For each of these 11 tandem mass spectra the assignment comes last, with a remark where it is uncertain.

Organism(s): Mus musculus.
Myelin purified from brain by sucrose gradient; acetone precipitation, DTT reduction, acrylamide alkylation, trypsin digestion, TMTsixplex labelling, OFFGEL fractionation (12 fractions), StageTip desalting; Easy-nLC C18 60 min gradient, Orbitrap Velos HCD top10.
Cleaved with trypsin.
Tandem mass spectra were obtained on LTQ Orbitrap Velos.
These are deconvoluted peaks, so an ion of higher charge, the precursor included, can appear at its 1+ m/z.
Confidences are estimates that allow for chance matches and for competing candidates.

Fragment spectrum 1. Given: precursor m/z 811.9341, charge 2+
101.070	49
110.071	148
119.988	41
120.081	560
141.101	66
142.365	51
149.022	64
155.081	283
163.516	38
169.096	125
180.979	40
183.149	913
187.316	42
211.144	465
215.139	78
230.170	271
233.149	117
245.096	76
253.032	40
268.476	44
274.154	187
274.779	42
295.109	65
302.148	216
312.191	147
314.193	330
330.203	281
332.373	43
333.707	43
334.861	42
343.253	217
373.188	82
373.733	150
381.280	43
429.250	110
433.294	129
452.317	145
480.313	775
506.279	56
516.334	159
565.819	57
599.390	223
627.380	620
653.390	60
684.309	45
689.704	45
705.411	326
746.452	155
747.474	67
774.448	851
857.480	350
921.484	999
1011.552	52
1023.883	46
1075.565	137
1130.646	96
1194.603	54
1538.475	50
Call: [TMT6plex]-LHFFM[Oxidation]PGFAPLT
Confidence: almost certain
PTMs: a TMT 6/10/11-plex tag on the N-terminus and oxidation on M5
Formula: C77[13C]4H116N15[15N]O17S
Mass error: +0.4 ppm
Intensity explained: 77%
Cleavages seen: 8 of 11
Peak assignments:
b5: 921.484
int. PL-CO: 183.149
b4: 774.448
b2: 480.313
b3: 627.380
imm(F): 120.081
int. PL: 211.144
b5-CH4SO: 857.480
int. PG: 155.081
y3: 330.203
cleaved tag: 230.170
a3: 599.390
b1: 343.253
int. PGF: 302.148
a4: 746.452
imm(H): 110.071
y3-H2O: 312.191
a2: 452.317
b7: 1075.565
int. AP: 169.096
y2: 233.149
int. FAPL: 429.250
int. PGFA: 373.188
y2-H2O: 215.139
int. M[Oxidation]P: 245.096
int. AP-CO: 141.101
int. FM[Oxidation]: 295.109

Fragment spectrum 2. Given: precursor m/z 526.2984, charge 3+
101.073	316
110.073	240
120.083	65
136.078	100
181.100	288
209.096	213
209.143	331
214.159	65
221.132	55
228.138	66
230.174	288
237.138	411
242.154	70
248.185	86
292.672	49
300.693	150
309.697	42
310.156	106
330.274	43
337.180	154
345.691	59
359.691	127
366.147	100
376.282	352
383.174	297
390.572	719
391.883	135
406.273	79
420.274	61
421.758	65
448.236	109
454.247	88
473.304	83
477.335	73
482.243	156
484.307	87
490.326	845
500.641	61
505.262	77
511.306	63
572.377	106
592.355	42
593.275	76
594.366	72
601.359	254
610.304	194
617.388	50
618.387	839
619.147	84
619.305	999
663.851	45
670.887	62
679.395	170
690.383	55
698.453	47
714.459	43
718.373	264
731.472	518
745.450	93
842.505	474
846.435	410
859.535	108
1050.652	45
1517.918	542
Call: HVPGGGNVQIQNK[TMT6plex]
Confidence: almost certain
PTMs: a TMT 6/10/11-plex tag on K13
Formula: C65[13C]4H114N21[15N]O20
Mass error: +3.1 ppm
Intensity explained: 65%
Cleavages seen: 9 of 12
From protein: Microtubule-associated protein 4 (Map4, P27546)
Peak assignments:
b7: 619.305
y2: 490.326
y3: 618.387
y4: 731.472
y5-NH3: 842.505
b2: 237.138
b9: 846.435
y1: 376.282
a2: 209.143
imm(Q): 101.073
int. PGGGN: 383.174
cleaved tag: 230.174
b8: 718.373
y3-NH3: 601.359
imm(H): 110.073
int. PGGGNV: 482.243
b8(2+): 359.691
b5: 448.236
y5: 859.535
b7(2+): 310.156
y2-NH3: 473.304
b6: 505.262
int. QI: 242.154
int. VQ: 228.138
y5-NH3(2+): 421.758
int. QI-CO: 214.159
y11(2+): 670.887
a8: 690.383
y3(2+): 309.697

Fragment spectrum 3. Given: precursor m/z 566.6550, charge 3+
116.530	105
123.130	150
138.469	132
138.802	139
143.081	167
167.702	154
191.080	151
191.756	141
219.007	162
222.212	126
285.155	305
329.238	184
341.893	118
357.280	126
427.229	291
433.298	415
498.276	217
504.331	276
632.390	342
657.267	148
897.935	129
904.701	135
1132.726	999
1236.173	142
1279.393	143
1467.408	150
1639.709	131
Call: AAAAAAAAAAAAAAAGAAGK[TMT6plex]
Confidence: highly likely
PTMs: a TMT 6/10/11-plex tag on K20
Formula: C69[13C]4H125N22[15N]O23
Mass error: +0.5 ppm
Intensity explained: 32%
Cleavages seen: 6 of 19
From protein: Solute carrier family 12 member 2 (Slc12a2, P55012)
Peak assignments:
y2: 433.298
y5: 632.390
b4: 285.155
b6: 427.229
y3: 504.331
b2: 143.081

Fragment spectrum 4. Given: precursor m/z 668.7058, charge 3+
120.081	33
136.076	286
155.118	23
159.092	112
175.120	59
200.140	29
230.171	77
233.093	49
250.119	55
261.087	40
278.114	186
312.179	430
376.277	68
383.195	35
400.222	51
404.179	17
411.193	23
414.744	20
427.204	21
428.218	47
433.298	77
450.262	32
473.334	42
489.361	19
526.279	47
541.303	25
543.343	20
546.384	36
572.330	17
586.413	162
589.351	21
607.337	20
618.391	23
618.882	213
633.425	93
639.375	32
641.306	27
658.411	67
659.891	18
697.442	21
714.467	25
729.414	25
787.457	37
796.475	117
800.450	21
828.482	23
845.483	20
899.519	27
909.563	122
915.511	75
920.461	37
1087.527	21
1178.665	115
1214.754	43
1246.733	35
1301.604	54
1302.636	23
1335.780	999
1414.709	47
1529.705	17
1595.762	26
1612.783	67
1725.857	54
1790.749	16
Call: K[TMT6plex]QDGAVAMEMQPLK[TMT6plex]
Confidence: more likely than not
Other possibilities: [TMT6plex]-KQDGAVAMEMQPLK[TMT6plex] (less likely)
Same sequence; the site is what is uncertain.
From protein: Calcium-transporting ATPase (Atp2b3, Q0VF55)
Peak assignments, taking the likeliest candidate:
y3: 586.413
cleaved tag: 230.171
y1: 376.277
b7(2+): 450.262
b7: 899.519
y4: 714.467
b5: 729.414
b6: 828.482
y4-NH3: 697.442
b6(2+): 414.744
y2: 489.361

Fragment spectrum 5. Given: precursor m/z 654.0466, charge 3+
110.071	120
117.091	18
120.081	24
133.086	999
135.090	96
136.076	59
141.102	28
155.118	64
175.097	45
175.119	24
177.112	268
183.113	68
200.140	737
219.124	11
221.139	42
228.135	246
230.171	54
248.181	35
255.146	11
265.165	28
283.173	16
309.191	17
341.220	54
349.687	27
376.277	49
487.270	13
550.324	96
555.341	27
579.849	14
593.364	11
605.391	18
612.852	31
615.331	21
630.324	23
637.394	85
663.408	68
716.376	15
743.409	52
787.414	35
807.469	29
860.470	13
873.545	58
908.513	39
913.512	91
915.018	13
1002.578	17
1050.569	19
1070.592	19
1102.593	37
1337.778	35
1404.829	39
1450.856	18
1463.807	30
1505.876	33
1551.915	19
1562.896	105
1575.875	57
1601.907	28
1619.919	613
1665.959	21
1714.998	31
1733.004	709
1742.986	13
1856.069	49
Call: NILGGTVFREPIIC[Propionamide]K[TMT6plex]
Confidence: almost certain
PTMs: propionamide on C14 and a TMT 6/10/11-plex tag on K15
Formula: C86[13C]4H151N22[15N]O23S
Mass error: +0.1 ppm
Intensity explained: 51%
Cleavages seen: 10 of 14
From protein: Isocitrate dehydrogenase [NADP], mitochondrial (Idh2, P54071)
Peak assignments:
a2: 200.140
y13: 1733.004
y12: 1619.919
b2: 228.135
y11: 1562.896
y2: 550.324
y3: 663.408
y5: 873.545
cleaved tag: 230.171
b3: 341.220
y1: 376.277
y9: 1404.829
y10: 1505.876
y13-H2O: 1714.998
y12-H2O: 1601.907
imm(F): 120.081
y7(2+): 579.849

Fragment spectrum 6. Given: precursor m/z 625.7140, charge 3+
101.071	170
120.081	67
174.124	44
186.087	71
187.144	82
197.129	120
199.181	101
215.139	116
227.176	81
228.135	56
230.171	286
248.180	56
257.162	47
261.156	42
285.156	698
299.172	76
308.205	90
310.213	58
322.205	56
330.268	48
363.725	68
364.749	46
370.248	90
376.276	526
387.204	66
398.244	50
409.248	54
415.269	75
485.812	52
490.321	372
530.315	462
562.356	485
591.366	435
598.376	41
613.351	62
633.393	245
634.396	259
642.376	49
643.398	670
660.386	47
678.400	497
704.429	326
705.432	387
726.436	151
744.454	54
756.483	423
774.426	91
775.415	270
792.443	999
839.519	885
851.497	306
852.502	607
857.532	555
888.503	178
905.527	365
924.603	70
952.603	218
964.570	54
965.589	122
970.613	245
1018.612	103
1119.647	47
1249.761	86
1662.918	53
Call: K[TMT6plex]GDILTLLNSTNK[TMT6plex]
Confidence: about even
Other possibilities: [TMT6plex]-KGDILTLLNSTNK[TMT6plex] (less likely)
Same sequence; the site is what is uncertain.
From protein: Spectrin alpha chain, non-erythrocytic 1 (Sptan1, P16546)
Peak assignments, taking the likeliest candidate:
y5: 792.443
b6-H2O: 839.519
b4: 643.398
b6: 857.532
y1: 376.276
y4: 678.400
b3: 530.315
y3: 591.366
b5: 756.483
y2: 490.321
y6: 905.527
cleaved tag: 230.171
y5-NH3: 775.415
b7: 970.613
b7-H2O: 952.603
y6-NH3: 888.503
int. LT-H2O: 197.129
int. LT: 215.139
y7: 1018.612
int. IL-CO: 199.181
y5-H2O: 774.426
int. LT-CO: 187.144
int. IL: 227.176
b4(2+): 322.205
int. LN: 228.135
b7(2+): 485.812
a1: 330.268
y4-H2O: 660.386

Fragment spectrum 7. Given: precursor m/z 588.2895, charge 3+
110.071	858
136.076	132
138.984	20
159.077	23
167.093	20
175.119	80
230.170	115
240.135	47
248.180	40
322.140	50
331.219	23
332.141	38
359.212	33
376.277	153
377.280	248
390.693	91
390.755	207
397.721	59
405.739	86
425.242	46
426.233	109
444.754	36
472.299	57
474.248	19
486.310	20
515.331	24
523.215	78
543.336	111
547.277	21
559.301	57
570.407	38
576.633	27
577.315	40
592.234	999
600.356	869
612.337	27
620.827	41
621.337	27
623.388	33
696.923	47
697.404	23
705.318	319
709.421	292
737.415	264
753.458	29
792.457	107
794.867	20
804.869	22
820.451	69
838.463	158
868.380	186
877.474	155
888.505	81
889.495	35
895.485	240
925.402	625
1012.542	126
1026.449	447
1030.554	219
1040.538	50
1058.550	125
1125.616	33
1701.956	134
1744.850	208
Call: [TMT6plex]-ELAGHTGYLS[Dehydrated]C[Propionamide]C[Propionamide]R
Confidence: highly likely
PTMs: a TMT 6/10/11-plex tag on the N-terminus, dehydration on S10, propionamide on C11 and propionamide on C12
Formula: C72[13C]4H120N21[15N]O22S2
Mass error: -1.5 ppm
Intensity explained: 74%
Cleavages seen: 11 of 12
From protein: Guanine nucleotide-binding protein G(I)/G(S)/G(T) subunit beta-1 (Gnb1, P62874)
Peak assignments:
y4: 592.234
b4: 600.356
imm(H): 110.071
y7: 925.402
y8: 1026.449
y5: 705.318
a5: 709.421
b5: 737.415
b7: 895.485
a8: 1030.554
y6: 868.380
b6: 838.463
b7-H2O: 877.474
imm(Y): 136.076
b8: 1058.550
cleaved tag: 230.170
b3: 543.336
y1: 175.119
y3: 523.215
b6-H2O: 820.451
b2: 472.299
int. TGY: 322.140
b8-H2O: 1040.538
b10(2+): 620.827
b9-H2O(2+): 577.315
y2-NH3: 332.141
b1: 359.212
int. TG: 159.077
a1: 331.219

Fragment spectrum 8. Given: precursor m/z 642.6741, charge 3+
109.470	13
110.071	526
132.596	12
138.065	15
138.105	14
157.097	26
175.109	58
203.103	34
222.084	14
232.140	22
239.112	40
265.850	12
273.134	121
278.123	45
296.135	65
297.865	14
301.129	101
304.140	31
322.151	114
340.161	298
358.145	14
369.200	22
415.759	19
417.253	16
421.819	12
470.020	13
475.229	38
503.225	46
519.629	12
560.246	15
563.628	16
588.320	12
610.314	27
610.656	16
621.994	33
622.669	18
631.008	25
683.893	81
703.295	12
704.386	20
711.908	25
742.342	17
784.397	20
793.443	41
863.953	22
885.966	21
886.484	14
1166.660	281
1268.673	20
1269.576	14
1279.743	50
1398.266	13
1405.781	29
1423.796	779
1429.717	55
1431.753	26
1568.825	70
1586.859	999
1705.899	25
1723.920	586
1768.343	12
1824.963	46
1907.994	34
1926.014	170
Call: TTHYGSLPQK[TMT6plex]SQHGR
Confidence: almost certain
PTMs: a TMT 6/10/11-plex tag on K10
Formula: C80[13C]4H133N26[15N]O25
Mass error: -3.4 ppm
Intensity explained: 83%
Cleavages seen: 9 of 14
From protein: Myelin basic protein (Mbp, P04370)
Peak assignments:
y12: 1586.859
y11: 1423.796
y13: 1723.920
imm(H): 110.071
b3: 340.161
y8: 1166.660
precursor: 1926.014
int. HY-CO: 273.134
b3-H2O: 322.151
int. HY: 301.129
y10(2+): 683.893
a2: 175.109
y9: 1279.743
y14: 1824.963
b4: 503.225
int. TH: 239.112
a4: 475.229
b2: 203.103
y11-H2O: 1405.781
y13-H2O: 1705.899
y3: 369.200
y2: 232.140
b5: 560.246

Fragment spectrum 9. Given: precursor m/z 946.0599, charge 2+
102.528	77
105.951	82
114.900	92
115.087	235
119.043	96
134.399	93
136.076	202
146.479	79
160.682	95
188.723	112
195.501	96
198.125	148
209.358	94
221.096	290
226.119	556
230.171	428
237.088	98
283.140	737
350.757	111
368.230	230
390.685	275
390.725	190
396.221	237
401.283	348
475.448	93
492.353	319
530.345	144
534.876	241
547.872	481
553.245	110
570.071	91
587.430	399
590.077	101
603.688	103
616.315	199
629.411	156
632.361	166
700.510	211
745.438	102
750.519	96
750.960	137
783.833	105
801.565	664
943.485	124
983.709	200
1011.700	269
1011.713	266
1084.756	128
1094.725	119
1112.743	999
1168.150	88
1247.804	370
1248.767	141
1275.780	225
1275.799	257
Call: [TMT6plex]-K[TMT6plex]LTPITYPQGLAM
Confidence: almost certain
PTMs: a TMT 6/10/11-plex tag on the N-terminus and a TMT 6/10/11-plex tag on K1
Formula: C82[13C]8H149N17[15N]2O22S
Mass error: -0.1 ppm
Intensity explained: 49%
Cleavages seen: 8 of 12
From protein: Ras-related C3 botulinum toxin substrate 1 (Rac1, P63001)
Peak assignments:
b6: 1112.743
int. PQG: 283.140
b3: 801.565
b6-H2O(2+): 547.872
cleaved tag: 230.171
b1: 587.430
y2: 221.096
b5: 1011.700
b7: 1275.799
b2: 700.510
imm(Y): 136.076
a5: 983.709
y6: 616.315
b7-H2O(2+): 629.411
b9(2+): 750.960
a6: 1084.756
b6-H2O: 1094.725

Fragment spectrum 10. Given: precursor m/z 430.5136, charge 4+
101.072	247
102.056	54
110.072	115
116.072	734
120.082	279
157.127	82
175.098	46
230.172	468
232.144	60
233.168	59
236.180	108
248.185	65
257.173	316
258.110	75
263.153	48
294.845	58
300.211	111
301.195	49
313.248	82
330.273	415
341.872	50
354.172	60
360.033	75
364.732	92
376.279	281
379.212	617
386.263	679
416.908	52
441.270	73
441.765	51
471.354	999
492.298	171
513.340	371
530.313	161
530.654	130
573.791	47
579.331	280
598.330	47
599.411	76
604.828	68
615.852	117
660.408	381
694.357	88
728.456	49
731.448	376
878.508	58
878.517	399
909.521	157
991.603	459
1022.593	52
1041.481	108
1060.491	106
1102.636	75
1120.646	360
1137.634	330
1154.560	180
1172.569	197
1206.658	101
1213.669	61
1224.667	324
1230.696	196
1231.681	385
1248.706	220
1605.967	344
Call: LK[TMT6plex]QELFAFHK[TMT6plex]
Confidence: almost certain
PTMs: a TMT 6/10/11-plex tag on K2 and a TMT 6/10/11-plex tag on K10
Formula: C77[13C]8H133N17[15N]2O18
Mass error: -1.9 ppm
Intensity explained: 54%
Cleavages seen: 9 of 9
From protein: Lethal(2) giant larvae protein homolog 1 (Llgl1, Q80Y17)
Peak assignments:
b2: 471.354
cleaved tag: 230.172
y6: 991.603
y5: 878.517
y8-NH3: 1231.681
y3: 660.408
y4: 731.448
y2: 513.340
y7: 1120.646
y9: 1605.967
y2(2+): 257.173
y1: 376.279
imm(F): 120.082
imm(Q): 101.072
y8: 1248.706
y8-H2O: 1230.696
y8-H2O(2+): 615.852
imm(H): 110.072
b3(2+): 300.211
b2(2+): 236.180
b4(2+): 364.732
b3: 599.411
y7-H2O: 1102.636
int. QE: 258.110
imm(E): 102.056
y8(3+): 416.908
b4: 728.456

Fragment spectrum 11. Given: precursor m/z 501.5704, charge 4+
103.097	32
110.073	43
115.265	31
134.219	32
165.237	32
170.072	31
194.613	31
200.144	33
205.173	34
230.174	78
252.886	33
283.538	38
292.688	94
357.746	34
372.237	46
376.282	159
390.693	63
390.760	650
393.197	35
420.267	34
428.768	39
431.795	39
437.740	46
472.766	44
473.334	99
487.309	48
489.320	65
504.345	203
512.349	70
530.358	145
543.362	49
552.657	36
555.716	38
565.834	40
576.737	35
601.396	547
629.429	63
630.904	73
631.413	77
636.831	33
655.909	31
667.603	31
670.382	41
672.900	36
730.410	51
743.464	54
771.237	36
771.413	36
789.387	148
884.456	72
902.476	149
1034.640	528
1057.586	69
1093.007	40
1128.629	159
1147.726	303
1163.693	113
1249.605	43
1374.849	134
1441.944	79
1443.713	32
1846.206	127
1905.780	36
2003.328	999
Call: K[TMT6plex]ATVNLLGDEK[TMT6plex]K[TMT6plex]
Confidence: about even
Other possibilities: [TMT6plex]-KATVNLLGDEK[TMT6plex]K[TMT6plex] (less likely)
Same sequence; the site is what is uncertain.
Peak assignments, taking the likeliest candidate:
y5: 1034.640
y6: 1147.726
y1: 376.282
b3: 530.358
y8: 1374.849
cleaved tag: 230.174
y7(2+): 630.904
b3-H2O: 512.349
b4: 629.429
b5: 743.464
b5(2+): 372.237
y6-NH3(2+): 565.834
b6(2+): 428.768
y3(2+): 431.795
b6-NH3(2+): 420.267